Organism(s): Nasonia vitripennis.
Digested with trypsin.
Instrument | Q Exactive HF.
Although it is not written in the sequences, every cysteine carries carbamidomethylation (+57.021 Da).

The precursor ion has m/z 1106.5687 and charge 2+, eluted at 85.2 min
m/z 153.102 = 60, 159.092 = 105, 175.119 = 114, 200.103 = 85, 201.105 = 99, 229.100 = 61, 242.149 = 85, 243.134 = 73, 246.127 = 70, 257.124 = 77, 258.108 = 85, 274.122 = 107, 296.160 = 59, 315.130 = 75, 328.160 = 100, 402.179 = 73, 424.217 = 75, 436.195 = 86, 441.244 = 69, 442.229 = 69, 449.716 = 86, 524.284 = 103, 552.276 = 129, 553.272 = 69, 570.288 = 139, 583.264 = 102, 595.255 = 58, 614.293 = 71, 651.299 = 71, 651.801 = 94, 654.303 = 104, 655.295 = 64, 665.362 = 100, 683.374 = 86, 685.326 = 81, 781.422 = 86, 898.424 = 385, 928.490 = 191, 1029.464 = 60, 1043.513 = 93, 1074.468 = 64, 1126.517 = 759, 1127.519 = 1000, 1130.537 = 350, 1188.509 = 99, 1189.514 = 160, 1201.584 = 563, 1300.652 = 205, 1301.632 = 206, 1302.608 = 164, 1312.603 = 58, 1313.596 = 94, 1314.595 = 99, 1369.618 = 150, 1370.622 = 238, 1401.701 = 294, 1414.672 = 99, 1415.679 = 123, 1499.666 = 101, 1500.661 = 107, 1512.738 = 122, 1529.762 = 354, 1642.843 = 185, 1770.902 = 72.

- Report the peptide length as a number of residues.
  Residues: 20.

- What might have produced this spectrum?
  ELAQQIQTVASDFGSLSYVR
Estimated probability: 99%
Close rivals: none

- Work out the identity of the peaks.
  175.119 is y1, 243.134 is b2, 296.160 is b3-H2O, 328.160 is internal AQQ, 424.217 is b4-H2O, 441.244 is internal LAQQ, 442.229 is b4, 524.284 is y4, 552.276 is b5-H2O, 570.288 is b5, 665.362 is b6-H2O, 683.374 is b6, 781.422 is y7, 928.490 is y8, 1043.513 is y9, 1130.537 is y10, 1201.584 is y11, 1300.652 is y12, 1401.701 is y13, 1512.738 is y14-NH3, 1529.762 is y14, 1642.843 is y15, 1770.902 is y16
Likely also present: YIEHAATCGANILCLQEGWPMPFAFCTR, charge 3, m/z 1105.17; its peaks: 436.195 is y3, 583.264 is y4, 614.293 is b5, 654.303 is y5, 685.326 is b6, 898.424 is y7, 1029.464 is y8, 1074.468 is b10, 1126.517 is y9, 1188.509 is b11, 1312.603 is y10, 1369.618 is y11, 1414.672 is b13